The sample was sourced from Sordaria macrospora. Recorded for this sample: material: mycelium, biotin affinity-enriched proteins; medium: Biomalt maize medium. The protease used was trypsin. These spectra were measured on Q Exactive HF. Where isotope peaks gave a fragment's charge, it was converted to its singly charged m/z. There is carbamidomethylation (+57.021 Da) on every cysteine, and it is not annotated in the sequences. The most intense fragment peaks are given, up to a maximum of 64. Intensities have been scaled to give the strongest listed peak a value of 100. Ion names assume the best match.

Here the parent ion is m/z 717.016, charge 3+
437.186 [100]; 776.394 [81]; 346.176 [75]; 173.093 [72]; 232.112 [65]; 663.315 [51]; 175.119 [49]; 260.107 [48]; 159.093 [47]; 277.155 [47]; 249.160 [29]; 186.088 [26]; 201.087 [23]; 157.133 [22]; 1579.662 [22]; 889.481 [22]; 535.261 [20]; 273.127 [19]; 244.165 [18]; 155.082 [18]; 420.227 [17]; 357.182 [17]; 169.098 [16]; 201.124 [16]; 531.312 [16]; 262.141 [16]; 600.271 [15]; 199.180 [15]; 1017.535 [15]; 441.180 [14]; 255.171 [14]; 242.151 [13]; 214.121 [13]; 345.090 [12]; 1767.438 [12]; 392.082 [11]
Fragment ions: 420.227 -> y(3); 535.261 -> y(4); 663.315 -> y(5); 776.394 -> y(6); 889.481 -> y(7); 1017.535 -> y(9); 201.087 -> b(2); 600.271 -> b(5); 173.093 -> a(2); 242.151 -> internal GAL
Plausible peptides: {"AEQDRPGSQYGALIQDCIK": "90%"}
Molecular formula: C90H145N27O32S
Calculated monoisotopic mass: 2148.0270 Da
Explained intensity: 30%
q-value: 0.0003
Protein: Uridylate kinase (SMACR_00632, A0A8S8ZXP7)
Position in protein: 173-191
Observed mass: 2148.026 Da
Residues the ladder does not order: A1-E2, Q3-R5, P6-Y10, G11-A12, C17-K19